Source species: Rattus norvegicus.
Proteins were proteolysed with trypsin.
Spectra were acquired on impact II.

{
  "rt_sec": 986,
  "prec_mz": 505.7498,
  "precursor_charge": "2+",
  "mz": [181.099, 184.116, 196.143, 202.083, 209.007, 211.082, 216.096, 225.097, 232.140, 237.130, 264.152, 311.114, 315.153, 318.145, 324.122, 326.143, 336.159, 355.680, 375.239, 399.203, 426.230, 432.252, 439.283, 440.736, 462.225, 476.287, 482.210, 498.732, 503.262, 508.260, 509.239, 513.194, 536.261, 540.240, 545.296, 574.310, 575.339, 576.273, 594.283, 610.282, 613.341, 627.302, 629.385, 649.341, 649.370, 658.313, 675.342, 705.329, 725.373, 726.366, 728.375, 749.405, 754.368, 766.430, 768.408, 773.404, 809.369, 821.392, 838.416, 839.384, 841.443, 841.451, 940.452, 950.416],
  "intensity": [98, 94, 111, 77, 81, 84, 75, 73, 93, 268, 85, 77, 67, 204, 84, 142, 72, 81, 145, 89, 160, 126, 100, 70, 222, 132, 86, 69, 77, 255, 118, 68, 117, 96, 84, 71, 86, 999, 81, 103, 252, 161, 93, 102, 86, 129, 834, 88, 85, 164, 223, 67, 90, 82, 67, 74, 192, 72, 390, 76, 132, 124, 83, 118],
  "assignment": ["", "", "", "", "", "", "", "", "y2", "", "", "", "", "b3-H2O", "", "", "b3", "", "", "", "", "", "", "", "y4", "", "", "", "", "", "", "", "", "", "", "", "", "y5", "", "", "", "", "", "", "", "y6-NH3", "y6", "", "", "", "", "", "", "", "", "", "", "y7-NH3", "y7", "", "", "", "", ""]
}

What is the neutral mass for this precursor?
1009.485 Da, i.e. (m/z − 1.00728) × 2.

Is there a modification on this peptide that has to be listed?
No, nothing to report.

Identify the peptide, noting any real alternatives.
ATYVNTEGR
Probability: 99%

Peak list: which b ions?
b3.

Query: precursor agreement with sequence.
The error is +2.1 ppm, given a calculated m/z of 505.7487.